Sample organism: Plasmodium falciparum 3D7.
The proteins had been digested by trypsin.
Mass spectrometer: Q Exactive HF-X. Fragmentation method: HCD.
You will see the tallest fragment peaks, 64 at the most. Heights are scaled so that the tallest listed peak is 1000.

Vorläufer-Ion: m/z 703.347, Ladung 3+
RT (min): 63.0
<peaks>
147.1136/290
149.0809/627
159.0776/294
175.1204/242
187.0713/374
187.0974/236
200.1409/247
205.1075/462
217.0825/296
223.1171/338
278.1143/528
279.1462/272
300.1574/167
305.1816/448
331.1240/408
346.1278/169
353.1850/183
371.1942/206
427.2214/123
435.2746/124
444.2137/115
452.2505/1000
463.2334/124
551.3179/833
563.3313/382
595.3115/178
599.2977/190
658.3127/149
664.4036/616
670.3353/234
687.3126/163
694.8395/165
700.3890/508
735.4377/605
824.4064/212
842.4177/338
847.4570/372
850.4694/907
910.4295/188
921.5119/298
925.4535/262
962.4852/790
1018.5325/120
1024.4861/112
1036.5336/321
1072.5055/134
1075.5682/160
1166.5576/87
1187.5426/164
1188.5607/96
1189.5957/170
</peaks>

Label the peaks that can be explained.
147.11 -> y1, 305.18 -> y3, 452.25 -> y4, 551.32 -> y5, 664.40 -> y6, 735.44 -> y7, 850.47 -> y8, 921.51 -> y9, 1036.53 -> y10, 278.11 -> b2, 599.30 -> b5, 670.34 -> b6, 842.42 -> b8, 1072.51 -> b10, 1187.54 -> b11, 687.31 -> b13(2+), 1018.53 -> y10-18, 824.41 -> b8-18, 925.45 -> b9-18, 463.23 -> b9-18(2+), 159.08 -> GT internal, 187.07 -> DA internal, 300.16 -> DAL internal, 346.13 -> TED internal, 371.19 -> ADAL internal

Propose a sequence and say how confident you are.
  YNLAHATATEDADALVFGTK, 99%

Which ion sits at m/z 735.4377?
The peak at m/z 735.4377 is y7: the last 7 residues (ALVFGTK), charge 1+.

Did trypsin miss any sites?
None.